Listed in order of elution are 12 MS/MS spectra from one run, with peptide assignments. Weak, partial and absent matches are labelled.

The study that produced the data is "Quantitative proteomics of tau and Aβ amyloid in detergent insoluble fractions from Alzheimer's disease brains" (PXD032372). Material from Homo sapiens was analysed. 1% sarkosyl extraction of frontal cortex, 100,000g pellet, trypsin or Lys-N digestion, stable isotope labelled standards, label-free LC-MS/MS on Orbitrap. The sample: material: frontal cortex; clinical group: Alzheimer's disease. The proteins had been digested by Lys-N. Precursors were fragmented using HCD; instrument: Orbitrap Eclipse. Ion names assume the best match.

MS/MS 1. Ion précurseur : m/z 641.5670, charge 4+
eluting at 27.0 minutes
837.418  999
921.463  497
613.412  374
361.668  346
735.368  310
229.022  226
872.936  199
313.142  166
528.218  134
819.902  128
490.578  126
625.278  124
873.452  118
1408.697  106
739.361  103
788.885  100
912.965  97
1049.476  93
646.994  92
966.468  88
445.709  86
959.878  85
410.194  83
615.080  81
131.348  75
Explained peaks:
- b5²⁺, 313.142
- b6²⁺, 361.668
- b7²⁺, 410.194
- b8²⁺, 445.709
- b4, 528.218
- b5, 625.278
- y18³⁺, 646.994
- y13²⁺, 739.361
- y14²⁺, 788.885
- y15²⁺, 837.418
- y16²⁺, 872.936
- y17-NH3²⁺, 912.965
- y17²⁺, 921.463
Leading candidate: KHM(ox)DPPPAPVQDRSPSPRHPDVS (high, 90%)
PTMs: oxidation on M3 | Formula: C109H171N35O35S | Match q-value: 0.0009 | Observed mass: 2562.239 Da | Stretches of unproven order: K1-D4, Q11-S23

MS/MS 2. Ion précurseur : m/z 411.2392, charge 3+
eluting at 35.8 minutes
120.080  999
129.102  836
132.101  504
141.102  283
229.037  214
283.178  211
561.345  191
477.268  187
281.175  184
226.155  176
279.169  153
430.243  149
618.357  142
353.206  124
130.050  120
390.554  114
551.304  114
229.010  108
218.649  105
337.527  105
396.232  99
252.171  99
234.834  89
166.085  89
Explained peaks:
- imm F, 120.080
- b2²⁺, 129.102
- y1, 132.101
- y2, 279.169
- y4²⁺, 281.175
- int(PK(cam)F), 430.243
- b8²⁺, 477.268
- y4, 561.345
- y5, 618.357
Leading candidate: KKLEDGPK(cam)FL (moderate, 65%)
Observed mass: 1230.696 Da

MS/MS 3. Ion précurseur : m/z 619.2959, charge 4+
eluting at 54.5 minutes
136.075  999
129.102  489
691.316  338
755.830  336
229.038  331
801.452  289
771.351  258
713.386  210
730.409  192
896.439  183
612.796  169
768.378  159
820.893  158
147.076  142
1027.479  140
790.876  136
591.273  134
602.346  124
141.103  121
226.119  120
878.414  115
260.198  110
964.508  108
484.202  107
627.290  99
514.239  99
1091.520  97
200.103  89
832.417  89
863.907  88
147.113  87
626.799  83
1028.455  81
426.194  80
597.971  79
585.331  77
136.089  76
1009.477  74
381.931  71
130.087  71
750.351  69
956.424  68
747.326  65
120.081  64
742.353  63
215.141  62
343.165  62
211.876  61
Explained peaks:
- imm F, 120.081
- y1-H2O, 129.102
- y1-NH3, 130.087
- imm Y, 136.075
- y1, 147.113
- int(AQ), 200.103
- int(APG), 226.119
- y2, 260.198
- b8³⁺, 343.165
- int(PGAEE), 484.202
- b8²⁺, 514.239
- y5-NH3, 585.331
- b10²⁺, 591.273
- y5, 602.346
- b11²⁺, 626.799
- b12²⁺, 691.316
- y6-NH3, 713.386
- y6, 730.409
- b13-NH3²⁺, 747.326
- b13²⁺, 755.830
- y7, 801.452
- b7, 956.424
- y8, 964.508
- b8, 1027.479
Leading candidate: KFC(cam)DYGK(cam)APGAEEYAQQDVLK (very low, 25%) / KFC(cam)D(cam)YGKAPGAEEYAQQDVLK (very low, 25%) / (cam)-KFC(cam)DYGKAPGAEEYAQQDVLK (very low, 15%)
Localization is not certain.
Observed mass: 2473.154 Da

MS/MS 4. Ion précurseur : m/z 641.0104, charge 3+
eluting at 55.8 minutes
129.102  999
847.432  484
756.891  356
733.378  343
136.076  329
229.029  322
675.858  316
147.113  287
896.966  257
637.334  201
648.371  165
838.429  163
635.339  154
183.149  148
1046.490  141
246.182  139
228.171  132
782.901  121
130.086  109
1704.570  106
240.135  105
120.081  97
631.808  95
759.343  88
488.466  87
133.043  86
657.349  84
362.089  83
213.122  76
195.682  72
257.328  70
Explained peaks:
- imm F, 120.081
- y1-H2O, 129.102
- y1-NH3, 130.086
- imm Y, 136.076
- y1, 147.113
- b2, 228.171
- int(PAA), 240.135
- y2, 246.182
- parent-NH3³⁺, 635.339
- b11²⁺, 637.334
- y6, 648.371
- y12²⁺, 675.858
- y13²⁺, 733.378
- b14²⁺, 756.891
- y14²⁺, 782.901
- b15²⁺, 838.429
- y15²⁺, 847.432
- y16²⁺, 896.966
Leading candidate: KVEVN(deam)DRQGFVPAAYVK (high, 95%)
PTMs: deamidation on N5 | Formula: C87H137N23O26 | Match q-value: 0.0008 | Observed mass: 1920.009 Da | Stretches of unproven order: D6-V11, P12-A14

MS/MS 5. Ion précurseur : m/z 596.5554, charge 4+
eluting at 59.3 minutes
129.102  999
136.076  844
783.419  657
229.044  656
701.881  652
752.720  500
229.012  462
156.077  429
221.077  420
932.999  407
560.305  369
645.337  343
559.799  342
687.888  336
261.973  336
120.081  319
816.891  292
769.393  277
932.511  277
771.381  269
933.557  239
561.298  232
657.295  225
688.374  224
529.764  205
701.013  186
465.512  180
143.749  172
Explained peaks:
- imm F, 120.081
- imm Y, 136.076
- y2, 221.077
- b9²⁺, 559.799
- b14³⁺, 560.305
- b11²⁺, 645.337
- b12²⁺, 701.881
- b13²⁺, 783.419
- b16²⁺, 932.511
Leading candidate: KRRFVSQTN(deam)GNLYIANVEASD (moderate, 80%) / KRRFVSQTNGN(deam)LYIANVEASD (very low, 5%)
Localization is not certain.
Observed mass: 2382.192 Da

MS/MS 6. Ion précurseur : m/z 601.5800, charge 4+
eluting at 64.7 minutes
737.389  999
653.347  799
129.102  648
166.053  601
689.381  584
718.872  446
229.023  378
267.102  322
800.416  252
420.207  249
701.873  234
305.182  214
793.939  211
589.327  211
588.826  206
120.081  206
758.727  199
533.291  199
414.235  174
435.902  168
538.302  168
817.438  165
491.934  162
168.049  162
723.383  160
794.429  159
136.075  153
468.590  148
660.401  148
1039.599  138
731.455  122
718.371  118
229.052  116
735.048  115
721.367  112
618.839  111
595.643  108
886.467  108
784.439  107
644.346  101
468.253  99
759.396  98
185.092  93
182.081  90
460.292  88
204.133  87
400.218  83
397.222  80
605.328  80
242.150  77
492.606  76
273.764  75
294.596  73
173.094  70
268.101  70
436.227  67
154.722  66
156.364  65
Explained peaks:
- y1-H2O, 129.102
- y2, 204.133
- int(IQ), 242.150
- y3, 305.182
- y8-H2O²⁺, 400.218
- y4, 420.207
- b11³⁺, 435.902
- b12³⁺, 468.253
- b12³⁺ isotope, 468.590
- b13³⁺, 491.934
- y5, 533.291
- b10²⁺, 588.826
- b10²⁺ isotope, 589.327
- y12-H2O²⁺, 605.328
- b11-H2O²⁺, 644.346
- b11²⁺, 653.347
- y7, 689.381
- b12²⁺, 701.873
- y14²⁺, 718.371
- b13²⁺, 737.389
- b6, 784.439
- b14²⁺, 793.939
- y8-NH3, 800.416
- y8, 817.438
- b16²⁺, 886.467
- b9, 1039.599
Leading candidate: KRLEAE(cam)LAAHEPAIQGVLDTGK (very low, 25%) / KRLE(cam)AELAAHEPAIQGVLDTGK (very low, 25%) / K(cam)RLEAELAAHEPAIQGVLDTGK (very low, 15%)
Localization is not certain.
Observed mass: 2402.291 Da

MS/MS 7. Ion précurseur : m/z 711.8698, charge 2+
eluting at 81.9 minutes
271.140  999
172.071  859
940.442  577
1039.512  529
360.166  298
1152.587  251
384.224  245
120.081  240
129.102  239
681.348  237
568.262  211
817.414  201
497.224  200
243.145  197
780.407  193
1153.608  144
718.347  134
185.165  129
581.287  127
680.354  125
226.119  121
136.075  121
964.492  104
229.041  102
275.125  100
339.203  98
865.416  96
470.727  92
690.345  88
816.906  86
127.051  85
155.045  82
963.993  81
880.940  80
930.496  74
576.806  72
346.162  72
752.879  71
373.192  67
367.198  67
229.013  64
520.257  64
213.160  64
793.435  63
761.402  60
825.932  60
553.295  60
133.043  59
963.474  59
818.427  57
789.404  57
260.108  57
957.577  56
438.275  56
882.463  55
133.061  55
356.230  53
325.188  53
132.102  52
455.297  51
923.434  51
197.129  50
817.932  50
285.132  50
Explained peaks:
- imm F, 120.081
- imm C(cam), 133.043
- b2-NH3, 155.045
- b2, 172.071
- int(VL-CO), 185.165
- int(VL), 213.160
- a3, 243.145
- int(VC(cam)), 260.108
- b3, 271.140
- int(HH), 275.125
- int(HF), 285.132
- int(AHH), 346.162
- a4, 356.230
- y3, 360.166
- b4-NH3, 367.198
- int(LVC(cam)), 373.192
- b4, 384.224
- y8²⁺, 470.727
- y4, 497.224
- y9²⁺, 520.257
- y5, 568.262
- y10²⁺, 576.806
- y6, 681.348
- y7, 780.407
- y8, 940.442
- y9, 1039.512
- y10, 1152.587
Leading candidate: GNVLVC(cam)VLAHHFG (very high, 99%)
PTMs: carbamidomethylation on C6 | Formula: C64H99N19O16S | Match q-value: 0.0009 | Observed mass: 1421.725 Da | Stretches of unproven order: G1-N2, H11-G13

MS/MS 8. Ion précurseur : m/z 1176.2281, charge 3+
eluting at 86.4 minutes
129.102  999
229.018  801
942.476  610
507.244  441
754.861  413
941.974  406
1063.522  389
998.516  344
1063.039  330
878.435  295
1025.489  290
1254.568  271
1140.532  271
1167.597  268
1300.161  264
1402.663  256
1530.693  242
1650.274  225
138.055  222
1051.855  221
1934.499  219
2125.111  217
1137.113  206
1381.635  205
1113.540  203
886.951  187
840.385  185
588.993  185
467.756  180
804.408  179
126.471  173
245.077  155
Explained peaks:
- y5, 507.244
- b15²⁺, 804.408
- b17²⁺, 941.974
- b17²⁺ isotope, 942.476
- b18²⁺, 998.516
- y10, 1025.489
- b19²⁺, 1063.039
- y11, 1140.532
- y12, 1254.568
- y14, 1530.693
Leading candidate: KVTGTLDANRSSYDVFQLEFNDGAYNIKDSTG picked at isotope +1 (high, 85%)
PTMs: none | Formula: C153H233N41O55 | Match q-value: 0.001 | Observed mass: 3525.662 Da (M+1 peak) | Stretches of unproven order: K1-V15, F16-Q17, G23-I27, K28-G32

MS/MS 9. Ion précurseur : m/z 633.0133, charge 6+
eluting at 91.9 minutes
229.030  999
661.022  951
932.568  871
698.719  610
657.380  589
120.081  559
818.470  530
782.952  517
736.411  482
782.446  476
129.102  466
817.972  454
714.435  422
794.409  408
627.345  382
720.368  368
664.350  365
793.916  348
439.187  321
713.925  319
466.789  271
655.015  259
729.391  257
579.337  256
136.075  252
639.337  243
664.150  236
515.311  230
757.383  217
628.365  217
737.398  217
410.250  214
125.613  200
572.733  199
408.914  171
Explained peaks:
- b7²⁺, 410.250
- b8²⁺, 466.789
- b9²⁺, 515.311
- y10²⁺, 579.337
- y17³⁺, 627.345
- b11²⁺, 628.365
- y12²⁺, 657.380
- y18³⁺, 661.022
- y19³⁺, 698.719
- y13²⁺, 713.925
- b19³⁺, 720.368
- b13²⁺, 729.391
- y20³⁺, 736.411
- y14²⁺, 782.446
- y14²⁺ isotope, 782.952
- b14²⁺, 793.916
- y15²⁺, 817.972
- y15²⁺ isotope, 818.470
- b8, 932.568
Leading candidate: KLIQHAQIPPEDSEIITNMAHLGVPIVTDSTLRR (high, 90%)
PTMs: none | Formula: C166H278N48O51S | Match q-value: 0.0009 | Observed mass: 3792.036 Da | Stretches of unproven order: K1-Q7, P10-E11, D12-S13, N18-M19, G23-V24, P25-R34

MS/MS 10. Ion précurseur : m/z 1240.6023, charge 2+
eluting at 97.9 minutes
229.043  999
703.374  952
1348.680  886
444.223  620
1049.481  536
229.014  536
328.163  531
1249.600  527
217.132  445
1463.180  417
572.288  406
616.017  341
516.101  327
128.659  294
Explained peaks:
- int(AQGA), 328.163
- int(PFAQ), 444.223
- y7, 703.374
- b11, 1049.481
- b13, 1249.600
- b14, 1348.680
Leading candidate: KVSN(deam)GAGTM(ox)SVSLVADENPFAQGAL (low, 50%)
Observed mass: 2479.190 Da

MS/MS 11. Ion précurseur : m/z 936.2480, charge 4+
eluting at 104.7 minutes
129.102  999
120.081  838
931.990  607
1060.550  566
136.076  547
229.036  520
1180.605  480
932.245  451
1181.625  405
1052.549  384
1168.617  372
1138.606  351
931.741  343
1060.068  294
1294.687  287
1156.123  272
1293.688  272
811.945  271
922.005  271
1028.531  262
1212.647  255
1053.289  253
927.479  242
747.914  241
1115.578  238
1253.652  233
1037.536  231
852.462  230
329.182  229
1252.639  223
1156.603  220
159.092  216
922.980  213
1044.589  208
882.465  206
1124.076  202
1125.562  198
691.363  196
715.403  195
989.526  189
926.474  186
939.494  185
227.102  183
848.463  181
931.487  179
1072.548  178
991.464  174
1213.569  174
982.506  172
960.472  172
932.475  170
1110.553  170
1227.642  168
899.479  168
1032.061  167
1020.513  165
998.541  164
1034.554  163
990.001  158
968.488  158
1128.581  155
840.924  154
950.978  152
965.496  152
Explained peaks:
- b3, 329.182
- b12²⁺, 691.363
- y6, 715.403
- b13²⁺, 747.914
- b14²⁺, 811.945
- y7, 852.462
- y15²⁺, 882.465
- parent-H2O⁴⁺, 931.487
- parent-NH3⁴⁺, 931.741
- parent-NH3⁴⁺ isotope, 931.990
- parent-NH3⁴⁺ 2nd isotope, 932.245
- b18²⁺, 989.526
- y27³⁺, 1034.554
- y9, 1052.549
- y19²⁺, 1060.068
- y20-NH3²⁺, 1115.578
- y20²⁺, 1124.076
- y10, 1180.605
- b11, 1253.652
- y11, 1293.688
- y11 isotope, 1294.687
Leading candidate: KAEPDVKKLEDQLQGGQLEEVILQAEHELNLAR picked at isotope +1 (moderate, 65%) / KAEPDVKKLEDQLQGGQ(deam)LEEVILQAEHELNLAR (very low, 20%)
The extra dalton could be deamidation or an isotope peak.
Observed mass: 3740.963 Da (M+1 peak)

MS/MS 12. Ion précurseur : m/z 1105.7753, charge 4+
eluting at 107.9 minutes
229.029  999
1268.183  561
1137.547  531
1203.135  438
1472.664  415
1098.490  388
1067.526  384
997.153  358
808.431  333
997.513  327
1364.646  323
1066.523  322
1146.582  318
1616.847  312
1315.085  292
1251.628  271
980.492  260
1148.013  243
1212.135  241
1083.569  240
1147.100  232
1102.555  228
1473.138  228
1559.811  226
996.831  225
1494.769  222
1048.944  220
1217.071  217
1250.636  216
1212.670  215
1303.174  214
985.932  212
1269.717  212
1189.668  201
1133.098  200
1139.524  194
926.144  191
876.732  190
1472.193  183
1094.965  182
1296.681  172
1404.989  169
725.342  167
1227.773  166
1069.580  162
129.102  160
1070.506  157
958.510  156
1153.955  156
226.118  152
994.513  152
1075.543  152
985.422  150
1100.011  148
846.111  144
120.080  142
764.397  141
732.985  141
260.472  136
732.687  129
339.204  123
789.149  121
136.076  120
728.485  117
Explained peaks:
- imm F, 120.080
- imm Y, 136.076
- y6, 725.342
- b22³⁺, 876.732
- y18-H2O²⁺, 980.492
- b17²⁺, 1048.944
- y9, 1066.523
- y9 isotope, 1067.526
- b18²⁺, 1098.490
- y10, 1137.547
- b19²⁺, 1148.013
- y11, 1250.636
Leading candidate: KEIYC(cam)HM(ox)TC(cam)ATDTNNIQVVFDAVTDIIIANNLRGC(cam)GLY picked at isotope +1 (low, 60%)
Observed mass: 4419.072 Da (M+1 peak)